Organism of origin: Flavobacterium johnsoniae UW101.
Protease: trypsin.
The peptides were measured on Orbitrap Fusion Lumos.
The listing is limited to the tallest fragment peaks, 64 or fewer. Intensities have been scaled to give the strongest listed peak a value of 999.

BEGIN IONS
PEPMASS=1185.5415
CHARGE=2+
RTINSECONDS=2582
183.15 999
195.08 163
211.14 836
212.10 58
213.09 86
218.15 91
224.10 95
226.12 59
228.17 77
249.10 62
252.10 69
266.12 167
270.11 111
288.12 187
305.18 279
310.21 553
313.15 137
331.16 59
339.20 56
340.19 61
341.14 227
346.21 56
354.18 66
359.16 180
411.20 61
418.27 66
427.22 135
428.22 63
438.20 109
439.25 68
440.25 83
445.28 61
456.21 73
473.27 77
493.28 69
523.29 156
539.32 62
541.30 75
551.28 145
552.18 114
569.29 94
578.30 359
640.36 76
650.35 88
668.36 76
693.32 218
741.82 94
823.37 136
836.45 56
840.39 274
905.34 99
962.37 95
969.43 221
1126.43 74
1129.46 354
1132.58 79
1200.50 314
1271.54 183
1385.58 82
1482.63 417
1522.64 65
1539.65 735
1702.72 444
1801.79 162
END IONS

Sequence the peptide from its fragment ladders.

The precursor ion (m/z 1185.5415, charge 2+) has a neutral mass of 2369.068 Da.

The y ladder begins at 19.018 (water plus a proton) and is read from the C-terminus:
y2 218.15: +199.13 = a mass that would fit A + K
y3 305.18: +87.03 = S
y4 418.27: +113.09 = L/I
y5 578.30: +160.03 = C(+57.02)
y6 693.32: +115.02 = D
y7 840.39: +147.07 = F
y8 969.43: +129.04 = E
y9 1129.46: +160.03 = C(+57.02)
y10 1200.50: +71.04 = A
y11 1271.54: +71.04 = A
y12 1385.58: +114.04 = N
y13 1482.63: +97.05 = P
y14 1539.65: +57.02 = G
y15 1702.72: +163.07 = Y
y16 1801.79: +99.07 = V
Intact peptide (MH+) less the final y ion: 568.29 = a stretch of undetermined residues

Reading the b ions from the N-terminus, with a proton (1.007) as the start:
b(n) 288.12: +287.11 = a mass that would fit T + W
b(n) 359.16: +71.04 = A
b(n) 456.21: +97.05 = P
b(n) 569.29: +113.08 = L/I
b(n) 668.36: +99.07 = V

That gives (287.11 Da)APLVYGPNAAC[+57.0215]EFDC[+57.0215]LS(199.13 Da); these steps do not settle the rest. Mass does not tell L from I, so L stands for either.

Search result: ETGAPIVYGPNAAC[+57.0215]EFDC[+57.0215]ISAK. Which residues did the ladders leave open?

287.11 Da is ETG, whose residues add up to 287.112.
199.13 Da is AK, whose residues add up to 199.132.
Whole peptide: calculated 2369.067 Da, measured 2369.068.

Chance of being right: 0.99
Identified fragments:
y2 218.15
y3 305.18
y4 418.27
y5 578.30
y6 693.32
y7 840.39
y8 969.43
y9 1129.46
y10 1200.50
y11 1271.54
y12 1385.58
y13 1482.63
y13^2 741.82
y14 1539.65
y15 1702.72
y16 1801.79
b3 288.12
b4 359.16
b5 456.21
b6 569.29
b7 668.36
y7-17 823.37
b2-18 213.09
b3-18 270.11
b4-18 341.14
b5-18 438.20
b6-18 551.28
b7-18 650.35
a4 331.16
a5 428.22
a6 541.30
a7 640.36
internal-PI-28 183.15
internal-PI 211.14
internal-PN 212.10
internal-GAP 226.12
internal-PIV 310.21
internal-GAPI 339.20
internal-PNAA 354.18
internal-PIVY 473.27
internal-C[+57.0215]EFD 552.18